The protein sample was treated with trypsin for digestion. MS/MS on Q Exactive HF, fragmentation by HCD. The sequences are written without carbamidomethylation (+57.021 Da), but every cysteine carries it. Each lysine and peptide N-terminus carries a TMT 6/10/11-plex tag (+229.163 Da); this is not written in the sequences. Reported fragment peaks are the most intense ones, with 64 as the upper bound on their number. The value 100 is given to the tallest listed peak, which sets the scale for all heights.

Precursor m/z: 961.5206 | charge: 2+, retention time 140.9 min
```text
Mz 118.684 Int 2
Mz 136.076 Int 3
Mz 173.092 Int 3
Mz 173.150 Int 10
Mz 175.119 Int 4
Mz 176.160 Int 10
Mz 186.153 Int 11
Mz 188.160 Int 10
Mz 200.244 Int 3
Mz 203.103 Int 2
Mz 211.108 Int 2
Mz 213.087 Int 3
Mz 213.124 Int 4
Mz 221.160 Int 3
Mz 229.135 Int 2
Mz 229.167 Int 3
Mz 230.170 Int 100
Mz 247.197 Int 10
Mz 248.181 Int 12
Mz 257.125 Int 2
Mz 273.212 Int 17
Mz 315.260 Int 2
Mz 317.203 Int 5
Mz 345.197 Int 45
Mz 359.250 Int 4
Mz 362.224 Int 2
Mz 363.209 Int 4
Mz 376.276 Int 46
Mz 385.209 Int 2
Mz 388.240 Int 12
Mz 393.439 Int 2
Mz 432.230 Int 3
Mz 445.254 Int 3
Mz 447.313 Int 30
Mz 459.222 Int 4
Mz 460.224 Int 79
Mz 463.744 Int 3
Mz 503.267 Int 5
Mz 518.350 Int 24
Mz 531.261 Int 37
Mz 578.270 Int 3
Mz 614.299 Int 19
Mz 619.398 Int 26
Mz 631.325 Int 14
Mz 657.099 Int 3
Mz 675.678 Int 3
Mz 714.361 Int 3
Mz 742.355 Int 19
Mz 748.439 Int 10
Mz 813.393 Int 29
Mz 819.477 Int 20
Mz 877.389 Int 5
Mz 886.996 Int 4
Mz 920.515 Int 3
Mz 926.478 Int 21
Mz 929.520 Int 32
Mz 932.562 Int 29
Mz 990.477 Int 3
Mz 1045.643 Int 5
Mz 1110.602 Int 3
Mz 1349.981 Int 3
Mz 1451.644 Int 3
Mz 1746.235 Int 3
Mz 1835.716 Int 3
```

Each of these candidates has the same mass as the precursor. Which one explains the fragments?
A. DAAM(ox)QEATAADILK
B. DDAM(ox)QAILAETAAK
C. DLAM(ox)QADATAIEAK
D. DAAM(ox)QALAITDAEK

B, that is, DDAM(ox)QAILAETAAK.

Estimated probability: 99%
Peaks accounted for: int(TA) (173.092), tag ion (230.170), a1 (317.203), b1 (345.197), y1-NH3 (359.250), y1 (376.276), a2 (432.230), y2 (447.313), b2 (460.224), a3 (503.267), y3 (518.350), b3 (531.261), b4-CH4SO (614.299), y4 (619.398), b5-CH4SO (742.355), y5 (748.439), b6-CH4SO (813.393), y6 (819.477), b6 (877.389), b7-CH4SO (926.478), parent-CH4SO++ (929.520), y7 (932.562), b7 (990.477), y8 (1045.643), b9-CH4SO (1110.602)